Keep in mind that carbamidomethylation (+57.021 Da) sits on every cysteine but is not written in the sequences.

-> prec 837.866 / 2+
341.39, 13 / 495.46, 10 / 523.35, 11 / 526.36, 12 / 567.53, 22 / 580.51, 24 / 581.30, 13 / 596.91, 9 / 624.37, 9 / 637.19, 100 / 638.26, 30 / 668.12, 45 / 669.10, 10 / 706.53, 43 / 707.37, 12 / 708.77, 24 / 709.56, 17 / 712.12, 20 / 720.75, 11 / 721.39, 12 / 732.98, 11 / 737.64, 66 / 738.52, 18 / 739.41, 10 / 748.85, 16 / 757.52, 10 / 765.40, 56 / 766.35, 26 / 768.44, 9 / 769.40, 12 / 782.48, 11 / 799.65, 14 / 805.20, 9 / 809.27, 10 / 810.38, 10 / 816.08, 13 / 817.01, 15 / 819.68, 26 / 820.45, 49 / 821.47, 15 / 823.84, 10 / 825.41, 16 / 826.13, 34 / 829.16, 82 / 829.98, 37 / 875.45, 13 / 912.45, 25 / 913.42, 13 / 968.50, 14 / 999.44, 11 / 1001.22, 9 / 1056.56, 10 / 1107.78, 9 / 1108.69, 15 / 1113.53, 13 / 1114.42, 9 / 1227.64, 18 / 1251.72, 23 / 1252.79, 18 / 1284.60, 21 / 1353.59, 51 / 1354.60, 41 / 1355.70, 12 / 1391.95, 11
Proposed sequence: QIPGGGSGGGGSGSGGGGGGSGGG
Confidence: 0.50
Ions assigned:
341.39, 13 [unassigned] / 495.46, 10 [unassigned] / 523.35, 11 [unassigned] / 526.36, 12 [unassigned] / 567.53, 22 [unassigned] / 580.51, 24 [unassigned] / 581.30, 13 [unassigned] / 596.91, 9 [unassigned] / 624.37, 9 [unassigned] / 637.19, 100 [unassigned] / 638.26, 30 [unassigned] / 668.12, 45 [unassigned] / 669.10, 10 [unassigned] / 706.53, 43 [y11] / 707.37, 12 [y11 13C] / 708.77, 24 [unassigned] / 709.56, 17 [unassigned] / 712.12, 20 [unassigned] / 720.75, 11 [unassigned] / 721.39, 12 [unassigned] / 732.98, 11 [unassigned] / 737.64, 66 [unassigned] / 738.52, 18 [unassigned] / 739.41, 10 [unassigned] / 748.85, 16 [unassigned] / 757.52, 10 [unassigned] / 765.40, 56 [unassigned] / 766.35, 26 [unassigned] / 768.44, 9 [b10] / 769.40, 12 [unassigned] / 782.48, 11 [unassigned] / 799.65, 14 [unassigned] / 805.20, 9 [unassigned] / 809.27, 10 [unassigned] / 810.38, 10 [unassigned] / 816.08, 13 [unassigned] / 817.01, 15 [unassigned] / 819.68, 26 [unassigned] / 820.45, 49 [unassigned] / 821.47, 15 [unassigned] / 823.84, 10 [unassigned] / 825.41, 16 [b11] / 826.13, 34 [unassigned] / 829.16, 82 [p-H2O++] / 829.98, 37 [unassigned] / 875.45, 13 [unassigned] / 912.45, 25 [b12] / 913.42, 13 [b12 13C] / 968.50, 14 [unassigned] / 999.44, 11 [unassigned] / 1001.22, 9 [unassigned] / 1056.56, 10 [b14] / 1107.78, 9 [unassigned] / 1108.69, 15 [unassigned] / 1113.53, 13 [b15] / 1114.42, 9 [b15 13C] / 1227.64, 18 [b17] / 1251.72, 23 [unassigned] / 1252.79, 18 [unassigned] / 1284.60, 21 [b18] / 1353.59, 51 [unassigned] / 1354.60, 41 [unassigned] / 1355.70, 12 [unassigned] / 1391.95, 11 [unassigned]

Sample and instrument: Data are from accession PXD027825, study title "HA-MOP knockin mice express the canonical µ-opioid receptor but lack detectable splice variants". The sample was sourced from Mus musculus. Sample conditions: material: brain HA immunoprecipitate, HA-MOP gel band; genotype: HA-MOP knock-in (HA-tagged Oprm1); treatment: etonitazene; dose: 30 µg/kg i.p; time: 30 min; extract: anti-HA immunoprecipitation, in-gel tryptic digest. Peptides were produced with trypsin as the protease. Measured on LTQ Orbitrap Velos (CID). Fragments were measured at unit resolution, so match them within 0.5 m/z.